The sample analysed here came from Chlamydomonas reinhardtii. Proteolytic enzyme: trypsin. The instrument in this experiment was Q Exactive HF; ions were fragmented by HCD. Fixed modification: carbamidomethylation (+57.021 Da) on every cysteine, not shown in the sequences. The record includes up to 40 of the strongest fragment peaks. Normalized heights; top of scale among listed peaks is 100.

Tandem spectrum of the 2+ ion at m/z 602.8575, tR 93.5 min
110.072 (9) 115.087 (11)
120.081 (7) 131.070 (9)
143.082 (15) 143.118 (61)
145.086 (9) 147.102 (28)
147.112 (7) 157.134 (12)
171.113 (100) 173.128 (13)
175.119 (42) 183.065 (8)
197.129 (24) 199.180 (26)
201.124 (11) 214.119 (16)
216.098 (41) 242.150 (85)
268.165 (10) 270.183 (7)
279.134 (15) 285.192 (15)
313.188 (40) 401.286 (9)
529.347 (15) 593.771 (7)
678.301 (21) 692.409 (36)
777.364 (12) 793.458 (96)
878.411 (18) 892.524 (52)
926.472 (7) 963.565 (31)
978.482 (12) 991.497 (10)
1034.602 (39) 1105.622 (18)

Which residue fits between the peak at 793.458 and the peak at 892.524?
The two peaks differ by 99.066; this matches valine (V), residue mass 99.068.

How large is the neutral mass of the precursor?
1203.700 Da; that is (m/z − 1.00728) times 2.

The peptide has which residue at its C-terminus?
Arginine, written R.

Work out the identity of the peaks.
mz,ion
175.119,y1
401.286,y3
529.347,y4
692.409,y5
793.458,y6
892.524,y7
963.565,y8
1034.602,y9
171.113,b2
242.150,b3
313.188,b4
143.118,a2
285.192,a4
115.087,int(AA-CO)
143.082,int(AA)
173.128,int(VT-CO)
201.124,int(VT)
214.119,int(AAA)

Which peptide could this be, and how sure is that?
VAAAVTYQLLR
Confidence: near certain